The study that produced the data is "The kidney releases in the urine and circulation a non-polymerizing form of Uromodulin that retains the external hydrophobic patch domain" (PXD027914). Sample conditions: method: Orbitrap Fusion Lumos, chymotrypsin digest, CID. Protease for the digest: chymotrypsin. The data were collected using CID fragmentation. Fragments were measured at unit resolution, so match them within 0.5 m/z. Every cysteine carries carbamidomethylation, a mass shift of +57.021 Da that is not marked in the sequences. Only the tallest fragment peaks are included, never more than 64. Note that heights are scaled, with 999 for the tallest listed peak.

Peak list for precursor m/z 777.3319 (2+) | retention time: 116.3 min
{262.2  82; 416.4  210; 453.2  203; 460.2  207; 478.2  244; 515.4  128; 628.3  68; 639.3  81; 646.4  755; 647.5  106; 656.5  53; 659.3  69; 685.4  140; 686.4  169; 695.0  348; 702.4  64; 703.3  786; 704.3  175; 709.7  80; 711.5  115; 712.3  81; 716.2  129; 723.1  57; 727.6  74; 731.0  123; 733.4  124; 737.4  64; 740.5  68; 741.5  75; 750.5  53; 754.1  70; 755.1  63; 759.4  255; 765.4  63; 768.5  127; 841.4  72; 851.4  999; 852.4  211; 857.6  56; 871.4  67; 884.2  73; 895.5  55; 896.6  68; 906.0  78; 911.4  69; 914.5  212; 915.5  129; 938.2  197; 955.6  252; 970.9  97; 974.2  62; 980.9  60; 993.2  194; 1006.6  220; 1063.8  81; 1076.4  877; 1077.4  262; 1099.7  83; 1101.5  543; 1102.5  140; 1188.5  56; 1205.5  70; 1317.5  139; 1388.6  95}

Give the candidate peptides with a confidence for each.
NFSEPQPDWSEAF (0.99)

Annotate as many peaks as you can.
y7 851.4
y9 1076.4
b6 703.3
b9 1101.5
y9 isotope 1077.4
b4 478.2
y7 isotope 852.4
b4-H2O 460.2
y4 453.2
b6 isotope 704.3
b6-NH3 686.4
b9 isotope 1102.5
b11 1317.5
p-H2O++ 768.5
b12 1388.6
b2 262.2
y5 639.3
y10 1205.5

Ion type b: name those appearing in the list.
b2, b4, b6, b9, b11 and b12.

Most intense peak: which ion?
Assignment for m/z 851.4: y7, i.e. the last 7 residues (PDWSEAF), charge 1+.

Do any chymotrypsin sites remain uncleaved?
2, namely after F2 and W9.

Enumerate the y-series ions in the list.
y4, y5, y7, y9 and y10.